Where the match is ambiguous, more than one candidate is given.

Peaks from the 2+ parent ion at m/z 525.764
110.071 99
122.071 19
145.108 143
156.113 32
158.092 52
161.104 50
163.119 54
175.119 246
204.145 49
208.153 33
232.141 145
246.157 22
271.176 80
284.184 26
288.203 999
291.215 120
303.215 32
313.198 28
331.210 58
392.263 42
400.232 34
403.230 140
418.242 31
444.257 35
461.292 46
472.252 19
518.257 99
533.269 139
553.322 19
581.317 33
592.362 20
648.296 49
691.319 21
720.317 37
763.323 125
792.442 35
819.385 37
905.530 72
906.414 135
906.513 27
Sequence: [iTRAQ4plex]-SVSDN[Deamidated]DIR [99%]
Chemical formula: C39[13C]3H71N12[15N]O18
Share of listed intensity explained: 72%
Backbone bonds with an ion: 7 of 7
Protein match: Transitional endoplasmic reticulum ATPase (Vcp, Q01853)
Protein positions: 746-753
Taxon: Mus musculus
Neutral mass: 1049.513 Da
Stretches of unproven order: none
Assigned peaks:
y1: 175.119
y2: 288.203
y3: 403.230
y4: 518.257
y6: 720.317
y7: 819.385
b1: 232.141
b2: 331.210
b3: 418.242
b4: 533.269
b5: 648.296
b6: 763.323
y1-NH3: 158.092
y2-NH3: 271.176
b2-H2O: 313.198
b3-H2O: 400.232
a1: 204.145
a2: 303.215
tag ion: 145.108

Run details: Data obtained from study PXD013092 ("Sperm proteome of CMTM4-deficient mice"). The origin of the sample is Mus musculus. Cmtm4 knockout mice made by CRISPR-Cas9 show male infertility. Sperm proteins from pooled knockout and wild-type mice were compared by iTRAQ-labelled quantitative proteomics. Sample details: material: sperm; itraq mix: Cmtm4 knockout and wild type. Protease for the digest: trypsin. Which instrument? Q Exactive.